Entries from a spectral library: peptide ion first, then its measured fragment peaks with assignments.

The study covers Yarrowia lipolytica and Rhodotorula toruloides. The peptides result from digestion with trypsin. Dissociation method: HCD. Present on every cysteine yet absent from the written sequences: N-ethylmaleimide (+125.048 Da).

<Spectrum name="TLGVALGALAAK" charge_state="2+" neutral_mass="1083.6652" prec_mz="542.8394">
<mz>110.07 120.08 129.10 136.08 147.11 175.12 178.32 183.15 185.09 187.07 187.14 197.13 199.14 199.18 201.12 211.14 213.09 215.14 227.17 228.13 229.12 243.13 244.17 272.16 300.15 310.21 312.15 314.17 315.17 316.11 316.18 324.23 328.19 329.19 330.19 342.20 343.20 344.21 358.16 400.26 401.26 414.27 415.28 428.26 429.20 429.26 441.27 442.27 443.28 497.32 514.34 530.33 603.35 643.41 674.37 697.31 714.45 773.44 792.46 813.53 870.54 872.52 928.51 987.55</mz>
<intensity>0.09 0.25 0.10 0.12 0.07 0.07 0.09 0.08 0.06 0.07 0.78 0.06 0.05 0.09 0.07 0.10 0.17 0.35 0.09 0.05 0.09 0.07 0.14 0.19 0.14 0.05 0.11 0.12 0.22 0.08 0.22 0.08 0.08 0.17 0.17 0.13 0.19 0.26 0.06 0.07 0.17 0.07 0.10 0.11 0.07 0.39 0.06 0.20 0.48 0.09 0.18 0.23 0.07 0.16 0.09 0.05 0.51 0.09 0.07 0.07 1.00 0.07 0.06 0.07</intensity>
<ann>"" "" "y1-H2O" "" "y1" "" "" "" "" "" "a2" "b2-H2O" "" "" "y2-NH3" "" "" "b2" "" "int GVA" "" "" "a3" "b3" "" "" "" "" "" "" "" "" "" "" "" "" "" "" "" "" "" "" "" "" "" "" "" "" "" "" "" "y6" "" "y7" "" "" "y8" "" "" "y9" "y10" "" "" ""</ann>
</Spectrum>
Estimated confidence: 99%

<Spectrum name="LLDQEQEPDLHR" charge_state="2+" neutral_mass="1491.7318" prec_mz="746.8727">
<mz>110.07 113.21 120.08 133.07 136.08 157.60 157.78 158.09 169.10 175.12 178.32 186.59 186.60 199.18 199.78 227.17 242.98 244.09 258.11 296.15 302.13 312.18 314.17 342.21 359.23 373.14 425.26 433.18 544.27 567.27 567.76 572.26 599.30 633.79 637.34 686.22 686.35 690.33 711.34 727.36 728.37 729.35 737.87 738.36 766.38 856.41 876.43 894.44 1012.85 1023.49 1151.54 1266.57 1318.65</mz>
<intensity>0.12 0.06 0.05 0.04 0.05 0.05 0.05 0.07 0.07 0.75 0.11 0.11 0.11 0.30 0.06 0.20 0.06 0.11 0.06 0.12 0.30 0.15 0.10 0.06 0.12 0.07 0.23 0.07 0.10 0.08 0.14 0.14 0.13 0.30 0.75 0.07 0.26 0.19 0.10 0.07 0.59 1.00 0.15 0.17 0.31 0.11 0.08 0.43 0.07 0.45 0.12 0.47 0.07</intensity>
<ann>"Imm-H" "" "" "" "" "" "" "y1-NH3" "" "y1" "" "" "" "a2" "" "b2" "" "int DQ" "int QE" "" "" "y2" "" "b3" "" "int DQE" "y3" "" "" "y9-H2O^2" "y9-NH3^2" "" "b5" "y10^2" "y5" "" "" "y11^2" "" "b6" "" "" "parent-H2O^2" "parent-NH3^2" "y6" "b7" "y7-H2O" "y7" "" "y8" "y9" "y10" "b11"</ann>
</Spectrum>
Estimated confidence: 99%